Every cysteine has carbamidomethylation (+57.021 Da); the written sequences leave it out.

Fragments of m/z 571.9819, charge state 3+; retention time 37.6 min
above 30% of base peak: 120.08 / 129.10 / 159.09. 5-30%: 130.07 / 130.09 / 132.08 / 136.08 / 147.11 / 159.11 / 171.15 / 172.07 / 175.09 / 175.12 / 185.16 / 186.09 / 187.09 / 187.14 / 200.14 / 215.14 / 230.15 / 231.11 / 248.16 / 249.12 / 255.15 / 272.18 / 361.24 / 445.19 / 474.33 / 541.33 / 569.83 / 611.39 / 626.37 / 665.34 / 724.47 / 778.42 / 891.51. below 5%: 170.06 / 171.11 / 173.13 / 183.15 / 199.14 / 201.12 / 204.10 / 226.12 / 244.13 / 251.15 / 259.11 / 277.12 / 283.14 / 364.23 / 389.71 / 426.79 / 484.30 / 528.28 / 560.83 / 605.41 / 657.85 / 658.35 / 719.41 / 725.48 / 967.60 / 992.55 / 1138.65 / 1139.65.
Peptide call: EFWLGNDKIHLLTK
Confidence: 99%
Modifications: none
Formula: C81H124N20O21
Precursor error: -0.7 ppm
Explained intensity: 66%
Bond coverage: 12 of 13
Source protein: Fibroleukin (FGL2, Q14314)
Position in protein: 281-294
Protein's organism: Homo sapiens
Order not shown by the fragments: E1-F2
What each peak is: 147.11 = y1, 248.16 = y2, 361.24 = y3, 474.33 = y4, 611.39 = y5, 724.47 = y6, 426.79 = y7(2+), 967.60 = y8, 484.30 = y8(2+), 541.33 = y9(2+), 1138.65 = y10, 569.83 = y10(2+), 626.37 = y11(2+), 719.41 = y12(2+), 277.12 = b2, 129.10 = y1-H2O, 130.09 = y1-NH3, 230.15 = y2-H2O, 560.83 = y10-H2O(2+), 259.11 = b2-H2O, 445.19 = b3-H2O, 249.12 = a2, 171.11 = int LG, 172.07 = int GN, 187.14 = int LT-CO, 215.14 = int LT, 244.13 = int DK, 251.15 = int IH, 364.23 = int IHL, 120.08 = imm F, 159.09 = imm W

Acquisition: The sample derives from Homo sapiens. Recorded for this sample: material: lung tissue; clinical group: lung squamous cell carcinoma tumor; method: label-free LC-MS/MS, Q Exactive, basic reversed-phase fractionation; fraction: bRPLC fraction 10. Protein cleavage by trypsin. How were the ions fragmented? By HCD.